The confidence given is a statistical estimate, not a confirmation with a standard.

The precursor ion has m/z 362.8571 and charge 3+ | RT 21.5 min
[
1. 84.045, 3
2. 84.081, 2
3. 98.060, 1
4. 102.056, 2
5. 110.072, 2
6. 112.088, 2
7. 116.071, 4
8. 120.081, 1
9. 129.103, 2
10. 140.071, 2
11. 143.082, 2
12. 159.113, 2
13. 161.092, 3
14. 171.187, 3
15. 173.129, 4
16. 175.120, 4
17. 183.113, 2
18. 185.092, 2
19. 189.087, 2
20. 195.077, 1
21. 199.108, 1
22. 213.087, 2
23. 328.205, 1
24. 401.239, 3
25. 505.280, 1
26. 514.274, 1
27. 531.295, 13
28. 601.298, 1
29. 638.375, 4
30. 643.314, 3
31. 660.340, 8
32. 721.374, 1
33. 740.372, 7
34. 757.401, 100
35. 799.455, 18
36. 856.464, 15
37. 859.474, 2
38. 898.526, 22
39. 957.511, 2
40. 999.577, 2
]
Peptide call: ETVPEERAR - 0.99
Calculated mass: 1085.5465 Da; Matched intensity: 64%; Bonds covered: 6 of 8; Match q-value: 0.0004; Source protein: Ankyrin repeat domain-containing protein 11 (ANKRD11, Q6UB99)
Marked peaks:
84.045	Imm-E-H2O
102.056	a1
112.088	Imm-R-NH3
175.120	y1
213.087	b2-H2O
514.274	y4-NH3
531.295	y4
643.314	y5-NH3
660.340	y5
740.372	y6-NH3
757.401	y6
856.464	y7
957.511	y8

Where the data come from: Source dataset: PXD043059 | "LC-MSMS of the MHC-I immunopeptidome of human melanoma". The sample material stems from Homo sapiens. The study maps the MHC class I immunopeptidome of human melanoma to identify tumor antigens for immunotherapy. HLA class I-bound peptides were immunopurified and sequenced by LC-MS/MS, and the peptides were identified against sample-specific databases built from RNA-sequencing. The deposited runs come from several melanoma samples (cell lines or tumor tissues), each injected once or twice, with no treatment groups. The samples were not digested with a protease. Run on orbitrap.